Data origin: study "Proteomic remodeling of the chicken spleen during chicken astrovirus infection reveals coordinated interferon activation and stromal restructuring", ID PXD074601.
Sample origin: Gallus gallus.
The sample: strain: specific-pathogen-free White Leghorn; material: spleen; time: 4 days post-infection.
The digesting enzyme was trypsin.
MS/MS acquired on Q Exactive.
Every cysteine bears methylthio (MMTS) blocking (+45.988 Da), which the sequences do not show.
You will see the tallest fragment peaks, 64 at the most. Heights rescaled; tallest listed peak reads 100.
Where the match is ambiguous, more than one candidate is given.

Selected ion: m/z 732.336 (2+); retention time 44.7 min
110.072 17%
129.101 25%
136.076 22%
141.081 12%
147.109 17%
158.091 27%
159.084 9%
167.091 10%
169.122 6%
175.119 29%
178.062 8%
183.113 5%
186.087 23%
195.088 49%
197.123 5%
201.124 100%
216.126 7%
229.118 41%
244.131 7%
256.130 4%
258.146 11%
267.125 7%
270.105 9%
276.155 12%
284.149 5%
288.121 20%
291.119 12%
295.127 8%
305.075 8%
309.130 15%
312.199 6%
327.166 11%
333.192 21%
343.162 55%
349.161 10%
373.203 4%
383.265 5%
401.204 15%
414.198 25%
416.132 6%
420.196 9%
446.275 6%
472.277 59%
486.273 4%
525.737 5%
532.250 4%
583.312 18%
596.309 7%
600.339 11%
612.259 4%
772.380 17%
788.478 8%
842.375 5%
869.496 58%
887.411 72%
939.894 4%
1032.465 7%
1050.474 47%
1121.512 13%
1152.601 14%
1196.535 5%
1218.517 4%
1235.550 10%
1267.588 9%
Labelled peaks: 129.101 is y1-H2O, 136.076 is immonium Y, 158.091 is internal NA-CO, 186.087 is internal NA, 201.124 is a2, 229.118 is b2, 258.146 is y2-H2O, 276.155 is y2, 343.162 is b3, 414.198 is b4, 472.277 is y4, 525.737 is y9^2, 583.312 is y5-NH3, 600.339 is y5, 772.380 is y7, 887.411 is y8, 1032.465 is y9-H2O, 1050.474 is y9, 1121.512 is y10, 1218.517 is y11-NH3, 1235.550 is y11
Proposed peptide: DINAYN[Deamidated]GDQPVEK
Chance of being right: 99%
Other possibilities: none close
Elemental formula: C62H94N16O25
Calculated monoisotopic mass: 1462.6576 Da
Explained intensity: 55%
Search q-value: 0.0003
Protein match: Peroxiredoxin-6 (PRDX6, Q5ZJF4)